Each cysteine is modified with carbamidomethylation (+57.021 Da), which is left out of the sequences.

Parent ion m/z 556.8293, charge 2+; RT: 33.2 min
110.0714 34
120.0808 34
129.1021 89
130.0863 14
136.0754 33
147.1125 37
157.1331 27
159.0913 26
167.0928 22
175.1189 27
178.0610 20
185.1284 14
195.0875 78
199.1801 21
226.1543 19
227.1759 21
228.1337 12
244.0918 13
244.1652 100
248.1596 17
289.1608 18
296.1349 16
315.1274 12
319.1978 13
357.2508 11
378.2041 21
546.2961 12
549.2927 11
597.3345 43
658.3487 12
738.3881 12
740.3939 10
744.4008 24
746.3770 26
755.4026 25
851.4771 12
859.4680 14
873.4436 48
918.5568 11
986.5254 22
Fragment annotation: y1+ +K at 147.1125; y2+ +P at 244.1652; y3+ +L at 357.2508; y8+ at 918.5568; b2+ +GH at 195.0875; b3+ +T at 296.1349; y1-H2O+ at 129.1021; y1-NH3+ at 130.0863; y2-H2O+ at 226.1543; b7-H2O+ at 738.3881; b8-H2O+ at 851.4771; a2+ at 167.0928; imm. H at 110.0714; imm. F at 120.0808
Sequence: GHTVTFLLPK, favoured; else GHTVTFLIPK, outside chance
These differ only by I and L, which have the same mass.
Apparently also in the isolation window: KIEFPLPDR (2+), giving y1+ at 175.1189; y5+ at 597.3345; y6+ at 744.4008; y7+ at 873.4436; y8+ at 986.5254

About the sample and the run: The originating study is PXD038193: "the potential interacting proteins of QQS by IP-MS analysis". Source species: Arabidopsis thaliana. Recorded for this sample: material: anthers; time: flower stage 12-15; genotype: QQS overexpression (35S:QQS-Flag); extract: anti-FLAG immunoprecipitation. The proteins underwent trypsin digestion. Acquired on LTQ with HCD.